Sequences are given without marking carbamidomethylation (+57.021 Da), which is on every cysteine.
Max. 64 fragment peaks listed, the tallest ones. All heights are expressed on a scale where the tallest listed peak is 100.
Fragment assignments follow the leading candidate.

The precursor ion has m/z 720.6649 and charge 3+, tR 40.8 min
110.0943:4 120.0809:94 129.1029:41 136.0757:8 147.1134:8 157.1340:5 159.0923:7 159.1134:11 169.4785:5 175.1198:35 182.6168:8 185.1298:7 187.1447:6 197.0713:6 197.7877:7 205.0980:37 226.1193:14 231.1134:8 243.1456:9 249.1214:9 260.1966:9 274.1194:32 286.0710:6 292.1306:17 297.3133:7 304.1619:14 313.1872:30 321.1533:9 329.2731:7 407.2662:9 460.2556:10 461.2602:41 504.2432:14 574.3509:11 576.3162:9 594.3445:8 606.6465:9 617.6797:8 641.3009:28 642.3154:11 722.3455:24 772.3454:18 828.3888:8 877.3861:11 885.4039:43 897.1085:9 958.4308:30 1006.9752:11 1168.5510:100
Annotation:
y1+ +R 175.1198
y2+ +E 304.1619
y4+ +AE 504.2432
y5+ +H 641.3009
y5++ 321.1533
y6+ +M 772.3454
y7+ +W 958.4308
y9+ +PI 1168.5510
y14++ 885.4039
y17++ +GSV 1006.9752
b2+ +FG 205.0980
b3+ +S 292.1306
b3-H2O+ 274.1194
internal-NK 243.1456
imm(F) 120.0809
imm(W) 159.0923
Suggested sequence: FGSVDDENKPIWMHAEER
Confidence in the match: secure
Molecular formula: C94H138N26O31S
Error: -0.6 ppm
Backbone bonds with an ion: 11 of 17
Protein match: Kinesin light chain 1 (KLC1, Q07866)
Residues: 416-433
Measured neutral mass: 2158.973 Da
Residues whose order the peaks leave open: D5-K9, P10-I11, A15-E16

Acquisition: In terms of species, the sample is from Homo sapiens. Precursor fragmentation: HCD.